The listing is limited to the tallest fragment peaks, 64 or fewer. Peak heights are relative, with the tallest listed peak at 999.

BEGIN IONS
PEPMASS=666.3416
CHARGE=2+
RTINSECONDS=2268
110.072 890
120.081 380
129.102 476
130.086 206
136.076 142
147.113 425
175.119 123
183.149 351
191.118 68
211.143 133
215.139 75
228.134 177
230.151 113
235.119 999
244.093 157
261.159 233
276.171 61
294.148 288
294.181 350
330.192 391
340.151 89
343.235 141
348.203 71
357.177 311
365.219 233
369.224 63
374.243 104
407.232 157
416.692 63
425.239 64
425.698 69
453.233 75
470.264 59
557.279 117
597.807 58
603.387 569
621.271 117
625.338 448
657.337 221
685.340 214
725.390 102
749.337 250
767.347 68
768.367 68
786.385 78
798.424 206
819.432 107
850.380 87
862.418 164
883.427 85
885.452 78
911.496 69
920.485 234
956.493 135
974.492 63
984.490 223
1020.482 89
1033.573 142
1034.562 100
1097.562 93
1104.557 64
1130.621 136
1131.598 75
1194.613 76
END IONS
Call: HPLTGGGM[Oxidation]TVAFK
Posterior probability: 0.99
Alternatives: nothing close
Modified residues: oxidation on M8 | Calculated mass: 1330.6704 Da | Mass error: -1.3 ppm | Matched intensity: 58% | Bond coverage: 8 of 12 | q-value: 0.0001 | Taxon: Homo sapiens | Residues whose order the peaks leave open: G5-M8, T9-V10
Matched peaks: b2 = 235.119 | H immonium = 110.072 | y1-H2O = 129.102 | y1 = 147.113 | b3-H2O = 330.192 | F immonium = 120.081 | int PL-CO = 183.149 | y2 = 294.181 | b8-H2O = 749.337 | y10-CH4SO = 920.485 | y3 = 365.219 | y10 = 984.490 | p-H2O²⁺ = 657.337 | y1-NH3 = 130.086 | y11-CH4SO = 1033.573 | y12-CH4SO = 1130.621 | int PL = 211.143 | y9-CH4SO = 819.432 | y11 = 1097.562 | b11-H2O = 1020.482 | b9-H2O = 850.380 | y9 = 883.427 | y12 = 1194.613 | int LT = 215.139 | b3 = 348.203 | b9-H2O²⁺ = 425.698 | b8 = 767.347 | y2-H2O = 276.171 | y12²⁺ = 597.807

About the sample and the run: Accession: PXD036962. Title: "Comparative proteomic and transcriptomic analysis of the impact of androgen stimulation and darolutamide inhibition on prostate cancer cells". Species: Homo sapiens. Sample conditions: strain: VCaP; material: prostate cancer cell line. The proteins underwent trypsin digestion. The fragmentation method was HCD, and the measurements were made on Q Exactive Plus.